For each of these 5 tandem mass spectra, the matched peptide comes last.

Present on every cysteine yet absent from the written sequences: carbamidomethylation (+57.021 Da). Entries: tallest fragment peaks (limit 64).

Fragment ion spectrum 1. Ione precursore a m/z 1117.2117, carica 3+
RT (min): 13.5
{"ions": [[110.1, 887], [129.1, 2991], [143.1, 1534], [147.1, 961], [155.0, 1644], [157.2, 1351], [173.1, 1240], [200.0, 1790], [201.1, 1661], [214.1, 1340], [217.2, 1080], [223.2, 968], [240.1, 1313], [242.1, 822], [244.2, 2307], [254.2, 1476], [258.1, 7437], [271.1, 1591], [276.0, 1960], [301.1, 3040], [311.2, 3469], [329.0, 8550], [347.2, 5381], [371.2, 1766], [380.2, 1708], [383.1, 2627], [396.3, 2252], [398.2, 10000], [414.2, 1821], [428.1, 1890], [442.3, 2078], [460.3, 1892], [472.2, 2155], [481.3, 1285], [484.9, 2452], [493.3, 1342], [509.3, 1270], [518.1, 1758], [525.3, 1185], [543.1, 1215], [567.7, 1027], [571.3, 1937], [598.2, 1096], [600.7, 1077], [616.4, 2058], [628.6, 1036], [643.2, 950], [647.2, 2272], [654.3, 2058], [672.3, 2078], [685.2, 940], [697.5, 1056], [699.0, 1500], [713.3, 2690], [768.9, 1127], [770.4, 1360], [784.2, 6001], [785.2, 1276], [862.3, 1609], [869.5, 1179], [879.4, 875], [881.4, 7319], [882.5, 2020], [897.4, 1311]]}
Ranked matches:
- AAGVEAAAEVAATEIKMEEESGAPGVPSGNGAPGPK [0.90]
Monoisotopic mass: 3348.6144 Da
Peak labels:
143.1 b2
147.1 y1
200.0 b3
244.2 y2
271.1 a4
301.1 y3
380.2 y4-H2O
398.2 y4
428.1 b5
770.4 b9
784.2 y9
785.2 y9 M+1
869.5 b10
881.4 y10
882.5 y10 M+1

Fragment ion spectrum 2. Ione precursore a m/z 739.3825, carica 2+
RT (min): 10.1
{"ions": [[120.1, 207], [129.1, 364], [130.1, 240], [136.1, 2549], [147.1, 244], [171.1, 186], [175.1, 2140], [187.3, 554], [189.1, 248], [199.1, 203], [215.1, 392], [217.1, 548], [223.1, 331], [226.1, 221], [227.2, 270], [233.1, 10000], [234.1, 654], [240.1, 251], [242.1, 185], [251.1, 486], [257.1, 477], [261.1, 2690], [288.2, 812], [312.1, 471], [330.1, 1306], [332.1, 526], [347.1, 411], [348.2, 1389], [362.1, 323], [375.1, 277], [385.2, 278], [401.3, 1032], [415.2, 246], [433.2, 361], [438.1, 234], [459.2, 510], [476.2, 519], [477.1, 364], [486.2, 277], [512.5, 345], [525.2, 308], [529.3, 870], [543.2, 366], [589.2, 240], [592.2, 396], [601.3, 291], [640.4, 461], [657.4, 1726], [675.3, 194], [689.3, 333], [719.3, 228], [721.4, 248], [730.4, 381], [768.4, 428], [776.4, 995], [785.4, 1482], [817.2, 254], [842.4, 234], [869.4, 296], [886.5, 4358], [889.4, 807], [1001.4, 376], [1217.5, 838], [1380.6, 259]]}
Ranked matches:
- ITDMQLGGSVEISK [0.99]
Monoisotopic mass: 1476.7494 Da
Peak labels:
129.1 y1-H2O
147.1 y1
187.3 a2
215.1 b2
217.1 y2-NH3
234.1 y2
312.1 b3-H2O
330.1 b3
347.1 y3
433.2 a4
459.2 y4-NH3
476.2 y4
589.2 b5
719.3 y7
730.4 precursor-H2O++
776.4 y8
889.4 y9

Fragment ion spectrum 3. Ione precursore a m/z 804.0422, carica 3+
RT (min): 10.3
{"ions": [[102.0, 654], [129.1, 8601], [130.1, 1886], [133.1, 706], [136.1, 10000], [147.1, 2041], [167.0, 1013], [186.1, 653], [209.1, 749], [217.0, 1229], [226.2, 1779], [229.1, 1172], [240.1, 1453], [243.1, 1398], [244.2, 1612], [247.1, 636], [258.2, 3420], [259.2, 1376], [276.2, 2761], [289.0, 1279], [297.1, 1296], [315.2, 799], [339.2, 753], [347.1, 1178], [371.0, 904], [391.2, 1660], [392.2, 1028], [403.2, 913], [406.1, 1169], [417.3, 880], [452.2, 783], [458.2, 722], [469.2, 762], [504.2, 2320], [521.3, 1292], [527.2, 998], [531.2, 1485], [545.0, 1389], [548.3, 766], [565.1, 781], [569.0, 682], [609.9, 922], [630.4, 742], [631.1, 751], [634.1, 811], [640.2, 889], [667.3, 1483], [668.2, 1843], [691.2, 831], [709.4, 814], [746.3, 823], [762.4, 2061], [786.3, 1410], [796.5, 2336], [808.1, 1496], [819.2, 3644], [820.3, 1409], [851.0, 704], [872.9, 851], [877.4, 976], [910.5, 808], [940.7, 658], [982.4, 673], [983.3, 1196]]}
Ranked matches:
- KGESECQYYIDKLEYLDEK [0.99]
Monoisotopic mass: 2409.1046 Da
Peak labels:
129.1 y1-H2O
136.1 imm. Y
147.1 y1
186.1 b2
258.2 y2-H2O
276.2 y2
297.1 b3-H2O
315.2 b3
391.2 y3
504.2 y4
531.2 b5
667.3 y5
691.2 b6
796.5 y12++ or y6
808.1 b13++
819.2 b7
820.3 b7 M+1
872.9 b14++
940.7 y14++
982.4 b8

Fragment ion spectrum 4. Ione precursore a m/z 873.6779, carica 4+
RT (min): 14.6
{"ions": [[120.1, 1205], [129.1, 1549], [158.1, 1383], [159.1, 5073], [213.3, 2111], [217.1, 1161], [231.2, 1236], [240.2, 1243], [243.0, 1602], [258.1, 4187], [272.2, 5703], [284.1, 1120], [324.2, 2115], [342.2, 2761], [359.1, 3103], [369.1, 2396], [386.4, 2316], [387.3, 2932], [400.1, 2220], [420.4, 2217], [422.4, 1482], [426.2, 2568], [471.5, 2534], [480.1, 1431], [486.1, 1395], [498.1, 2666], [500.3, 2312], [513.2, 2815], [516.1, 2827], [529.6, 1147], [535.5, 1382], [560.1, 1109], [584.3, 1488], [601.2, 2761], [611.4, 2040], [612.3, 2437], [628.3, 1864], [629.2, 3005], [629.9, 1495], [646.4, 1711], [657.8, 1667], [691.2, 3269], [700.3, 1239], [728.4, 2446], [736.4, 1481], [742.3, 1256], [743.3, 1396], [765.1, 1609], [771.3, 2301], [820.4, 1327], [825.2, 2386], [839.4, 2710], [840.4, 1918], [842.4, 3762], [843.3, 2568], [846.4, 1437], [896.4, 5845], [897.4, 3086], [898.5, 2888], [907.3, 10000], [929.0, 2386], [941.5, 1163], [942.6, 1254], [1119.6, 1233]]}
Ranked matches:
- ARGDLEEAVQMLVEGKEEGPAAWEGPNQDLPR [0.90]
Monoisotopic mass: 3490.6787 Da
Peak labels:
158.1 y1-NH3
159.1 imm. W
272.2 y2
386.4 b7++
420.4 y7++
471.5 b9++
500.3 y4
513.2 b5 or y9++
535.5 b10++
628.3 y5
742.3 y6
771.3 b7 or b14++
839.4 y7
842.4 b8
843.3 b8 M+1
896.4 y8
897.4 y8 M+1
941.5 b9

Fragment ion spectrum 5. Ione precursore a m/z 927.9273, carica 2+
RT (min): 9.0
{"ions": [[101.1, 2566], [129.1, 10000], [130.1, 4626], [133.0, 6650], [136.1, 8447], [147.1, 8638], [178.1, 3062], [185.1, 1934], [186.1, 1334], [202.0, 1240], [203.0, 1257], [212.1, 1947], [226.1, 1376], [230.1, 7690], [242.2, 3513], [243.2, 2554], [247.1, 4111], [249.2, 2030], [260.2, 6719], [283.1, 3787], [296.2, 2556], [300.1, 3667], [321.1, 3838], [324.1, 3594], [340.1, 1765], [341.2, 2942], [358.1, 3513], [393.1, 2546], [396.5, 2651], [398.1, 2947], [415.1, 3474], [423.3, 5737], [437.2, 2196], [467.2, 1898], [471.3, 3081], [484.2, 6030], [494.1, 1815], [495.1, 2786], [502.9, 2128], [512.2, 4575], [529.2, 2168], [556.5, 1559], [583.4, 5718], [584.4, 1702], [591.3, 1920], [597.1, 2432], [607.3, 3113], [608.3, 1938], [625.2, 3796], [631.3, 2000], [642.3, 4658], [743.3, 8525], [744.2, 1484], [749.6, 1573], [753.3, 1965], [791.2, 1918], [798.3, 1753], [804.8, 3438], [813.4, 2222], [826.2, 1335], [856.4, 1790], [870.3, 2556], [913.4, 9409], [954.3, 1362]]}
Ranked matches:
- DNQGNLKGDGLCCYLK [0.99]
Monoisotopic mass: 1853.8400 Da
Peak labels:
129.1 y1-H2O
136.1 imm. Y
147.1 y1
202.0 a2
212.1 b2-H2O
230.1 b2
242.2 y2-H2O
260.2 y2
340.1 b3-H2O
341.2 b3-NH3
358.1 b3
398.1 b4-NH3
415.1 b4
423.3 y3
529.2 b5
583.4 y4
584.4 y4 M+1
607.3 y10++
625.2 b6-NH3
642.3 b6
743.3 y5
744.2 y5 M+1
749.6 y13++
753.3 b7-NH3
798.3 b14++
813.4 y14++
856.4 y6
870.3 y15++
913.4 y7

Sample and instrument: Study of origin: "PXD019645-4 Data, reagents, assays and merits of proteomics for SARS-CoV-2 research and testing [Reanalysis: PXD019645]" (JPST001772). Protein cleavage by trypsin. MS used: Orbitrap Fusion Lumos. MS2 resolution: low (0.5 m/z tolerance).